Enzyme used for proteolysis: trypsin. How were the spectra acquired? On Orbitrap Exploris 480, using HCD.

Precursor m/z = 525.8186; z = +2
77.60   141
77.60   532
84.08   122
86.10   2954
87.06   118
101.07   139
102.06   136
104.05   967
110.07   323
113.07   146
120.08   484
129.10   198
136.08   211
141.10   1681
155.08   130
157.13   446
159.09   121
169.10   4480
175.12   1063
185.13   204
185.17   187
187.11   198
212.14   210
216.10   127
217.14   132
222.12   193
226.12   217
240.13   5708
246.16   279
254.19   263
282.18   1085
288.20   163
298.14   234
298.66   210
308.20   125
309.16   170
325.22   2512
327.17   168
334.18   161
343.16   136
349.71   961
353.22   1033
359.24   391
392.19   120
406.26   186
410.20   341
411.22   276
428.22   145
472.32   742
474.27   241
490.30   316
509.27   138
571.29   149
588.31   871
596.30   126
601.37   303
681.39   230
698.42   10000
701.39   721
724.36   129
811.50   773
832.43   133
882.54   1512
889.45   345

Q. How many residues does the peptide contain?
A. Its length is 10 residues.

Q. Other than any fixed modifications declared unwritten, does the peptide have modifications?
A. No modifications to list.

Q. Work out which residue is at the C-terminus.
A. Arginine, written R.

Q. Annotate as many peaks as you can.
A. 86.10 imm(L/I) | 102.06 imm(E) | 141.10 a2 | 157.13 internal AI-28 | 169.10 b2 | 175.12 y1 | 185.13 internal AI | 212.14 a3 | 222.12 b3-18 | 240.13 b3 | 282.18 internal PAI | 288.20 y2 | 298.14 internal PEA | 325.22 a4 | 349.71 y6^2 | 353.22 b4 | 406.26 y7^2 | 411.22 internal AIPE | 472.32 y4 | 490.30 y9^2 | 601.37 y5 | 681.39 y6-17 | 698.42 y6 | 811.50 y7 | 882.54 y8

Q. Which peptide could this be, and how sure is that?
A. APAIPEALIR
How sure: 99%

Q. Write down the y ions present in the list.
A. y1, y2, y4, y5, y6, y7, y8 and y9.

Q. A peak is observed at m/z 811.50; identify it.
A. At m/z 811.50 the ion is y7, which denotes the last 7 residues (IPEALIR), charge 1+.